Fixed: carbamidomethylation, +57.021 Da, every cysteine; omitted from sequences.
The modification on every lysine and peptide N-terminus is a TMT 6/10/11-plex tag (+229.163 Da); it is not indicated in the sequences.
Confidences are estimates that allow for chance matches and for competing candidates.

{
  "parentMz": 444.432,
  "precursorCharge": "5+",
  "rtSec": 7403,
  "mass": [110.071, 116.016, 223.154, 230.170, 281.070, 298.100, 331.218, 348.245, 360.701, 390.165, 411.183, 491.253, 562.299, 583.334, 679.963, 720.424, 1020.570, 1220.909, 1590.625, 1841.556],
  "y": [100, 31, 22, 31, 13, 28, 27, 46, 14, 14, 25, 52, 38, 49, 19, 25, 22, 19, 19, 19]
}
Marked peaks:
m/z 583.334: y5
m/z 360.701: y6^2 +H
m/z 331.218: b1 +T
m/z 491.253: b2 +C
m/z 298.100: internal CH
m/z 411.183: internal LCH
m/z 110.071: Imm-H
m/z 230.170: cleaved tag
Top hit: TCAILCHIYHHALHSR
Est. probability: 90%
Also possible: nothing close
Chemical formula: C94[13C]4H153N30[15N]O24S2; Monoisotopic mass: 2217.1251 Da; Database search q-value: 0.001; Order not fixed by the main ion series: A3-H10, A12-R16

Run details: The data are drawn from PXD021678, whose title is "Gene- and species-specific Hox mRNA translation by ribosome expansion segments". The material is from Mus musculus. Digestion: trypsin. Fragmentation: HCD; instrument: LTQ Orbitrap Elite.